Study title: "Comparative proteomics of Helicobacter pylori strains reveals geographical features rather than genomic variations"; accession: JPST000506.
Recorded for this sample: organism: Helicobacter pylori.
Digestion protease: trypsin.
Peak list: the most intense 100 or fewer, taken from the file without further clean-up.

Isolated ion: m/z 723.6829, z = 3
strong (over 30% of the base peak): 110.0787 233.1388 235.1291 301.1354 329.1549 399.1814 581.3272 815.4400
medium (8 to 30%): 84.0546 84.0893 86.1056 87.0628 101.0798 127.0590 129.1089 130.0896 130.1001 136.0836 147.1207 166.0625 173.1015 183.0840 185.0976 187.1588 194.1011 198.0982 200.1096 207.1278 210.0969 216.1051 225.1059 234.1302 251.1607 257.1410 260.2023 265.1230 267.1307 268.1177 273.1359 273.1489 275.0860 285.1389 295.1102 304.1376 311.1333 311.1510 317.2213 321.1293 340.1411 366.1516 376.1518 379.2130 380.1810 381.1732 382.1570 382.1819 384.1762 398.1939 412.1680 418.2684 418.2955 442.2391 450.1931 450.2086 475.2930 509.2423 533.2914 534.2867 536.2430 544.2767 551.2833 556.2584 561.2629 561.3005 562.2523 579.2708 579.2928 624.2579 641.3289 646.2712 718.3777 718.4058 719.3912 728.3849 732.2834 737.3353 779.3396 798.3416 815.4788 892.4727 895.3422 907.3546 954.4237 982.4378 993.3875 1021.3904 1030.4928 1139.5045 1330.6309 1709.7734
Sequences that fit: {"EAQLHPYDGQTNPHYTGLK": "almost certain, 99%"}
Molecular formula: C96H141N27O31
Share of listed intensity explained: 17%
Species: Helicobacter pylori
Measured neutral mass: 2168.027 Da
Residues whose order the peaks leave open: E1-H5, P6-Y7, G9-Q10, T11-N12, G17-K19
Annotated peaks: 317.2213 = y3, 418.2684 = y4, 581.3272 = y5, 718.3777 = y6, 815.4400 = y7, 1330.6309 = y12, 579.2928 = b5, 954.4237 = b8, 1139.5045 = b10, 1709.7734 = y15-H2O, 311.1333 = b3-H2O, 562.2523 = b5-NH3, 561.2629 = b10-H2O++